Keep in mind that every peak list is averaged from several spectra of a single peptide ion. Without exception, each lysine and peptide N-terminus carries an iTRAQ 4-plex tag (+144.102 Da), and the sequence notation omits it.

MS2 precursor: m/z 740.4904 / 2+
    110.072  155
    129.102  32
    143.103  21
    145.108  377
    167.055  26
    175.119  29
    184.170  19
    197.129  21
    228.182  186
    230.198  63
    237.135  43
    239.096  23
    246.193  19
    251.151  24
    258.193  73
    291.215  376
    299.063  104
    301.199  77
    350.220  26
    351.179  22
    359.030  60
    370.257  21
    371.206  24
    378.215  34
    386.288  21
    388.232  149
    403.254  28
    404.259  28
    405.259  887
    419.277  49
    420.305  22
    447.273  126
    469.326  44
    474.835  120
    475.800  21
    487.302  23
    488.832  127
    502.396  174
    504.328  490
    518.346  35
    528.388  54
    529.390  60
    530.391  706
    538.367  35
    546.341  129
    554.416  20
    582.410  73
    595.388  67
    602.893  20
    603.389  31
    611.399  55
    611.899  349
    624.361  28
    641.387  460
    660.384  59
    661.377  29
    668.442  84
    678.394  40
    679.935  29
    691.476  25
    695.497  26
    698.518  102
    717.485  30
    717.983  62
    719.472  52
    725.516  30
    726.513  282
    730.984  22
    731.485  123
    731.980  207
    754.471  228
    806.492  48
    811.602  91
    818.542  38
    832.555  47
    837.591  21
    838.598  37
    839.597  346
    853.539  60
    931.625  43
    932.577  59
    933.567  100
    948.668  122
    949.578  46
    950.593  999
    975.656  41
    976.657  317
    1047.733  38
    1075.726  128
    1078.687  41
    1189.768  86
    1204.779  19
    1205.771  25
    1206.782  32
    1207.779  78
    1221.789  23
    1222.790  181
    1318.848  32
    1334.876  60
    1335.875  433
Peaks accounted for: Imm-H at 110.072 | whole tag at 145.108 | int(PV) at 197.129 | a1 at 230.198 | int(HV) at 237.135 | int(LH) at 251.151 | b1 at 258.193 | y1 at 291.215 | int(VLH) at 350.220 | int(HVN) at 351.179 | int(KP) at 370.257 | y2-NH3 at 388.232 | y2 at 405.259 | b5++ at 420.305 | int(PVLH) at 447.273 | int(KPV) at 469.326 | y7++ at 475.800 | y3-NH3 at 487.302 | b6++ at 488.832 | a2 at 502.396 | y3 at 504.328 | b2 at 530.391 | b7++ at 538.367 | int(PVLHV) at 546.341 | int(KPVL) at 582.410 | b8++ at 595.388 | y8-NH3++ at 603.389 | y8++ at 611.899 | y4-NH3 at 624.361 | y4 at 641.387 | int(PVLHVN) at 660.384 | int(PVLHVN) iso1 at 661.377 | a4 at 698.518 | b4 at 726.513 | parent-H2O++ at 731.485 | parent-NH3++ at 731.980 | y5 at 754.471 | a5 at 811.602 | b5 at 839.597 | y6 at 853.539 | y7-NH3 at 933.567 | a6 at 948.668 | y7 at 950.593 | b6 at 976.657 | a7 at 1047.733 | b7 at 1075.726 | b8 at 1189.768 | y8-NH3 at 1205.771 | y8-NH3 iso1 at 1206.782 | y8 at 1222.790
Plausible peptides:
* IKPVLHVNK: 99%
Mods: only the fixed ones | Explained intensity: 77% | Order taken from the database: none

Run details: organism=Plasmodium falciparum. Peptide fragmentation: HCD.